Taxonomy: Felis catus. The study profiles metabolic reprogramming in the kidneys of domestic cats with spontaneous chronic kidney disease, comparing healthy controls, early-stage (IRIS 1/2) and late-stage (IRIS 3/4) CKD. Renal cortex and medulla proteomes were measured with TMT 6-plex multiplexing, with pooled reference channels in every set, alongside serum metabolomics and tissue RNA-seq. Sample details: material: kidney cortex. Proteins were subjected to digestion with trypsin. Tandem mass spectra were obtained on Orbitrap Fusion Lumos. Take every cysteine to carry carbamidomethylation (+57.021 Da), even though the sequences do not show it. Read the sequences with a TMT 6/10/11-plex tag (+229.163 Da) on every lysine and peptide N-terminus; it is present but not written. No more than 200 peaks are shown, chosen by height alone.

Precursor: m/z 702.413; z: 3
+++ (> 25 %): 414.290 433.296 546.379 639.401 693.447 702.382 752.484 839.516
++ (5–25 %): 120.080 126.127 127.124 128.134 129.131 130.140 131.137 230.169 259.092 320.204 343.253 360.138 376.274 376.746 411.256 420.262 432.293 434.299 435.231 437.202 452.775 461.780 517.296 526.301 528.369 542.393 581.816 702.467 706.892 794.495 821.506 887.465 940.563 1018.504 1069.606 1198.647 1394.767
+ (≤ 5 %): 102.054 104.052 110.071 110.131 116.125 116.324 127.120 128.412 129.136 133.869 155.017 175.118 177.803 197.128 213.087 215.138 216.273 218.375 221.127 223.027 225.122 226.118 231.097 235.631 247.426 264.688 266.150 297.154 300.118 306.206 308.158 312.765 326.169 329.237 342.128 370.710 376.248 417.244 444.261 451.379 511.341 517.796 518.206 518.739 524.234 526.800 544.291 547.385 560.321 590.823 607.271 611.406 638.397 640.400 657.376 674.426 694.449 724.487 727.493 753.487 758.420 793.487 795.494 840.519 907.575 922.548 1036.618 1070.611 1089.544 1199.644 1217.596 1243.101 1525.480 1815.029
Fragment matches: 376.27 -> y1 +K, 433.30 -> y2 +G, 546.38 -> y3 +L, 693.45 -> y4 +F, 794.50 -> y5 +T, 907.58 -> y6 +L, 1036.62 -> y7 +E, 343.25 -> b1 +I, 414.29 -> b2 +A, 511.34 -> b3 +P, 639.40 -> b4 +Q, 752.48 -> b5 +L, 839.52 -> b6 +S, 940.56 -> b7 +T, 1069.61 -> b8 +E, 1198.65 -> b9 +E, 528.37 -> y3-H2O, 821.51 -> b6-H2O, 922.55 -> b7-H2O, 1394.77 -> b11-H2O, 611.41 -> a4, 724.49 -> a5, 197.13 -> internal LT-H2O, 213.09 -> internal TE-H2O, 215.14 -> internal LT, 226.12 -> internal PQ, 231.10 -> internal TE, 259.09 -> internal EE, 297.15 -> internal APQ, 342.13 -> internal TEE-H2O, 360.14 -> internal TEE, 102.05 -> imm. E, 120.08 -> imm. F, 230.17 -> cleaved tag, 126.13 -> reporter, 127.12 -> reporter, 127.12 -> reporter, 128.13 -> reporter, 129.13 -> reporter, 129.14 -> reporter, 130.14 -> reporter, 131.14 -> reporter, 434.30 -> y2+i, 547.39 -> y3+i, 640.40 -> b4+i, 694.45 -> y4+i, 753.49 -> b5+i, 795.49 -> y5+i, 840.52 -> b6+i, 1070.61 -> b8+i, 1199.64 -> b9+i
Candidate peptides:
1) IAPQLSTEELTFLGK	high
Bond coverage: 14 of 14; Protein: Albumin domain-containing protein (AFM, A0ABI7XFI2); Protein's organism: Felis catus; Measured neutral mass: 2104.217 Da